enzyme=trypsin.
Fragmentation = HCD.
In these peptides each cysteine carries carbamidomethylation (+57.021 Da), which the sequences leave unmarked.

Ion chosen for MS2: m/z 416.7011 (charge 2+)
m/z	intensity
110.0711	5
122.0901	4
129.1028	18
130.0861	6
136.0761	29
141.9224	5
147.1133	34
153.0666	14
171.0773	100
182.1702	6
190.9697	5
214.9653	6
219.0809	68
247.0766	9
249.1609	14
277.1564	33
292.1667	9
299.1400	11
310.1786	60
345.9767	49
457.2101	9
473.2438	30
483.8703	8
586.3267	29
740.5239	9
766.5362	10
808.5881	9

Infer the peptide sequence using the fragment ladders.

The precursor appears at m/z 416.7011 with charge 2+; its neutral mass is 831.388 Da.

y series (read from the C-terminus; start 19.018, water plus a proton):
y1 147.1133: +128.0955 = K
y2 310.1786: +163.0653 = Y
y3 473.2438: +163.0652 = Y
y4 586.3267: +113.0829 = L/I
Delta (MH+ - last y): 246.07 = a mass that would fit D + M

Putting the steps together: <gap 246.07>LYYK. This is not a full sequence. Read L as L or I.

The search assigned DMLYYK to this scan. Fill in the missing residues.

246.07 Da is DM, whose residues add up to 246.067.
Peptide mass: 831.384 Da (calculated).

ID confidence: 98%
Explained peaks:
- 129.1028: y1-H2O+
- 130.0861: y1-NH3+
- 136.0761: immonium Y
- 147.1133: y1+
- 219.0809: a2+
- 247.0766: b2+
- 249.1609: LY-CO internal
- 277.1564: LY internal
- 292.1667: y2-H2O+
- 310.1786: y2+
- 473.2438: y3+
- 586.3267: y4+